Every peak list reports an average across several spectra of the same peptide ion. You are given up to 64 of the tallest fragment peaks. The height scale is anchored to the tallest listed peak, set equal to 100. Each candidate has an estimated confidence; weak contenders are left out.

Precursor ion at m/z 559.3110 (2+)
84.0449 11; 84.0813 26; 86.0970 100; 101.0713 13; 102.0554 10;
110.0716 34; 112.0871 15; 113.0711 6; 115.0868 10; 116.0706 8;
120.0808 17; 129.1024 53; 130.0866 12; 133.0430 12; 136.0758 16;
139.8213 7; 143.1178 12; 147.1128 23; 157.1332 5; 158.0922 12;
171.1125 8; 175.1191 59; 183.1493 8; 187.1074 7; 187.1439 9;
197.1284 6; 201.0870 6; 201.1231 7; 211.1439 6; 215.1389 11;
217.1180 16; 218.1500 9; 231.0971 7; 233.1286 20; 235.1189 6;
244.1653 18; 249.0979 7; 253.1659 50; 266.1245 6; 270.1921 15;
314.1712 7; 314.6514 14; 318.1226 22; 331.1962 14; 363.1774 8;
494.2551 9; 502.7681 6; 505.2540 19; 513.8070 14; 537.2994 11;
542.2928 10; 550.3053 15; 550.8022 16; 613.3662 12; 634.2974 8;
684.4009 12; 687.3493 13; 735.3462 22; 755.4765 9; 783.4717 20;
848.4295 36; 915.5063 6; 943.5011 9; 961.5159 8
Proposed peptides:
  LRITEAVC[Carbamidomethyl]R, 99%
Modifications: carbamidomethylation on C8
Theoretical neutral mass: 1116.6074 Da
Bond coverage: 8 of 8
Order not shown by the fragments: none
Marked peaks:
| m/z | ion |
|---|---|
| 84.0449 | immonium E-H2O |
| 86.0970 | immonium L/I |
| 102.0554 | immonium E |
| 112.0871 | immonium R-NH3 |
| 133.0430 | immonium C(cam) |
| 143.1178 | AV-CO internal |
| 158.0922 | y1-NH3 |
| 171.1125 | AV internal |
| 175.1191 | y1 |
| 187.1439 | IT-CO internal |
| 197.1284 | IT-H2O internal |
| 201.0870 | EA internal |
| 215.1389 | IT internal |
| 231.0971 | TE internal |
| 253.1659 | b2-NH3 |
| 270.1921 | b2 |
| 318.1226 | y2-NH3 |
| 494.2551 | y8-NH3++ |
| 502.7681 | y8++ |
| 505.2540 | y4 |
| 550.3053 | precursor-H2O++ |
| 550.8022 | precursor-NH3++ |
| 613.3662 | b5 |
| 634.2974 | y5 |
| 684.4009 | b6 |
| 735.3462 | y6 |
| 755.4765 | a7 |
| 783.4717 | b7 |
| 848.4295 | y7 |
| 915.5063 | a8 |
| 943.5011 | b8 |

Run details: The sample under study is from Escherichia coli. How were the ions fragmented? By HCD.